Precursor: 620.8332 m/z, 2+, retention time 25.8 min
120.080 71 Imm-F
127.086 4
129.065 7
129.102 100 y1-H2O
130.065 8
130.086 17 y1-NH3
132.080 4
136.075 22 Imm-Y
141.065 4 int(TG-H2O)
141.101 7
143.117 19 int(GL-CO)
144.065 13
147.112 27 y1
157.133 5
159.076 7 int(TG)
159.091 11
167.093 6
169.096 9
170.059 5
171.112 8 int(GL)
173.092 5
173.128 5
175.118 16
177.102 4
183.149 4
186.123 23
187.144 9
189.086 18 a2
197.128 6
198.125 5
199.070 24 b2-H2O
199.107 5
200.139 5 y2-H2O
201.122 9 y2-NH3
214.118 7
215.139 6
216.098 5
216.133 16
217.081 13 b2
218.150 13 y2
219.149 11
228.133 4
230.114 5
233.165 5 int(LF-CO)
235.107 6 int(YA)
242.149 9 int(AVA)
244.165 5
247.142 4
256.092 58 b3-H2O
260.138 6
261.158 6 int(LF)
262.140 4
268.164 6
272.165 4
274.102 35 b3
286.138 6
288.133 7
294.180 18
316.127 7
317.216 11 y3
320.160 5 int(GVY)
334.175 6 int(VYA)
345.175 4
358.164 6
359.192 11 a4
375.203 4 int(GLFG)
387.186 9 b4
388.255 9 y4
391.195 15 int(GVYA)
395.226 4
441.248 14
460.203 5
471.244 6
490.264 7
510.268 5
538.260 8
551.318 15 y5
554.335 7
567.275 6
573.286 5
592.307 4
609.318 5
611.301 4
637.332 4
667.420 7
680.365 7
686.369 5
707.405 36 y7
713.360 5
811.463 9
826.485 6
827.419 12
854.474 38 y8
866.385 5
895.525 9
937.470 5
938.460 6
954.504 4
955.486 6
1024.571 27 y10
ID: DTGLFGVYAVAK (firm)
Modifications: none; Elemental formula: C58H89N13O17; Theoretical neutral mass: 1239.6499 Da; Error: +1.5 ppm; Bond coverage: 9 of 11; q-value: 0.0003; Neutral mass: 1239.652 Da

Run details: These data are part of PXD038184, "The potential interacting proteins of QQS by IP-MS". Source species: Arabidopsis thaliana. Sample conditions: material: anthers; time: flower stage 12-15; extract: immunoprecipitate. Protease used: trypsin. Mass spectrometer: LTQ. Fragmentation method: HCD.